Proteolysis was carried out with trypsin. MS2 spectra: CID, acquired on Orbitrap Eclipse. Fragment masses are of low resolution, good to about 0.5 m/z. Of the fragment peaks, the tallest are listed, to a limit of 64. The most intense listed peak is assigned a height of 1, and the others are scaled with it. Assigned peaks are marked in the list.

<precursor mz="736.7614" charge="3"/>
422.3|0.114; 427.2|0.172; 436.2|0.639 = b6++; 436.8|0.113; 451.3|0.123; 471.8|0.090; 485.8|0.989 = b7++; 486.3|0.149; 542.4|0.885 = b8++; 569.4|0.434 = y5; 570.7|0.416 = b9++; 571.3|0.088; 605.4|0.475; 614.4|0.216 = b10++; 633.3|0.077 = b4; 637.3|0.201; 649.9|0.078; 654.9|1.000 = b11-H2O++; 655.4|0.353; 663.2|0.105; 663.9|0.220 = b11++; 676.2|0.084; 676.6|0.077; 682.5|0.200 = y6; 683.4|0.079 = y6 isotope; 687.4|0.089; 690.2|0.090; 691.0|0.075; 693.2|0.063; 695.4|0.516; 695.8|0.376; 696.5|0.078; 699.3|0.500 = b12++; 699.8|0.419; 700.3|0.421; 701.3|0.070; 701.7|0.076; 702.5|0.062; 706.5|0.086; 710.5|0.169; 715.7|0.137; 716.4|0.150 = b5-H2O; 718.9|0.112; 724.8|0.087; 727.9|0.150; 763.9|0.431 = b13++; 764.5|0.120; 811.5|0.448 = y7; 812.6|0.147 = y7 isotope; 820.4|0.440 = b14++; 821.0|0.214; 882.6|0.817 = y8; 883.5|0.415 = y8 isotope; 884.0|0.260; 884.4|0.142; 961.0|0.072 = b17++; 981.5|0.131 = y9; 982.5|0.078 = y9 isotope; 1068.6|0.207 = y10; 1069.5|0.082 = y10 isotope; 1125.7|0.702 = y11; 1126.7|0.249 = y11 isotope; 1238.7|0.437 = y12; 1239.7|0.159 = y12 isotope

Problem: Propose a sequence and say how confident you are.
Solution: (tmtpro)-EAGATHVLGSVAELPAILR
Probability: 0.99

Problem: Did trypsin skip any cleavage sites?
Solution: Zero missed sites.

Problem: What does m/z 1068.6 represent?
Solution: m/z 1068.6 is due to y10, that is, the last 10 residues (SVAELPAILR), charge 1+.

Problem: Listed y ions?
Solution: y5, y6, y7, y8, y9, y10, y11 and y12.

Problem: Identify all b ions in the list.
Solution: b4, b6, b7, b8, b9, b10, b11, b12, b13, b14 and b17.